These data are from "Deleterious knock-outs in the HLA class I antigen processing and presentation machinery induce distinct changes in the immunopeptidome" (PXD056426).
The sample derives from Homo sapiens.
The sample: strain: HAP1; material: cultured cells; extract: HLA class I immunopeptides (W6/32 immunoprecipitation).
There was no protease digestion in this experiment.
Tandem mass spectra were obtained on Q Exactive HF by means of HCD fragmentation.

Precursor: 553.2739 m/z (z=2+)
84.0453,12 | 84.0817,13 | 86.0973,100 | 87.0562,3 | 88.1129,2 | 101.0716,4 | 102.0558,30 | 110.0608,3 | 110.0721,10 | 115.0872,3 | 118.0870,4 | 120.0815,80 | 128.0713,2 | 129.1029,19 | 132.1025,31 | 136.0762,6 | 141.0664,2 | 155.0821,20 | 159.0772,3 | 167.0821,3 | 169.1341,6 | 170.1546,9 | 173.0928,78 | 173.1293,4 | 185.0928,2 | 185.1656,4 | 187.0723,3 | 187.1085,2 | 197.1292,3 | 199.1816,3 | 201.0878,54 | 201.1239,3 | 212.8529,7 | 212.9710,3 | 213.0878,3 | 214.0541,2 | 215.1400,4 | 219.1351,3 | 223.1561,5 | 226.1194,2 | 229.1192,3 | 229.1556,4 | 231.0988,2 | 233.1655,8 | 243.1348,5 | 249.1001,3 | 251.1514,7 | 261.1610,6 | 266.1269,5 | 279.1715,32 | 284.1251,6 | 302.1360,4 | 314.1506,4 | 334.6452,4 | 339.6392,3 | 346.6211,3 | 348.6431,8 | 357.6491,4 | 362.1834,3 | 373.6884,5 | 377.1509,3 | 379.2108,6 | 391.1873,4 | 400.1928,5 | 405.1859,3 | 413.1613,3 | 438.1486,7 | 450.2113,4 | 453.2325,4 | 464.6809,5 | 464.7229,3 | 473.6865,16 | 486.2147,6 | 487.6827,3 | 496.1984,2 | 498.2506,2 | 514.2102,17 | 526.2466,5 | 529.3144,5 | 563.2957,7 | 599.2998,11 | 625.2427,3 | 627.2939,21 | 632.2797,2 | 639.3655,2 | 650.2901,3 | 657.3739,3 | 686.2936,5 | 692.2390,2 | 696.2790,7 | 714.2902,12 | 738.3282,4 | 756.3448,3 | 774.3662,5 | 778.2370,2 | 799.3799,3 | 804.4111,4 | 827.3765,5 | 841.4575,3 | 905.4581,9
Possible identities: {"AETM(ox)QHIFL": "confident, 99%"}
Calculated monoisotopic mass: 1104.5274 Da
Explained intensity: 65%
Backbone bonds with an ion: 7 of 8
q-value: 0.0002
Organism: Homo sapiens
Identified fragments:
- imm L/I, 86.0973
- imm F, 120.0815
- a2, 173.0928
- b2, 201.0878
- y2, 279.1715
- y1, 132.1025
- imm E, 102.0558
- internal-TM(ox)QH, 514.2102
- b6, 714.2902
- imm E-18, 84.0453
- imm H, 110.0721
- y7, 905.4581
- b6-18(2+), 348.6431
- b6-18, 696.2790
- internal-HI, 251.1514
- internal-QHI, 379.2108
- y2-18, 261.1610
- b3-18, 284.1251
- b7, 827.3765
- internal-HI-28, 223.1561
- y4, 529.3144
- internal-M(ox)QHI, 526.2466
- a6, 686.2936
- internal-QH, 266.1269
- y7(2+), 453.2325
- b3, 302.1360
- imm Q, 101.0716
- y6, 804.4111
- b6(2+), 357.6491
- internal-M(ox)QH, 413.1613
- internal-ET-18, 213.0878
- a7, 799.3799
- internal-TM(ox)Q, 377.1509
- b6-64, 650.2901
- b7-18(2+), 405.1859
- y5, 657.3739
- y7-64, 841.4575
- internal-ET, 231.0988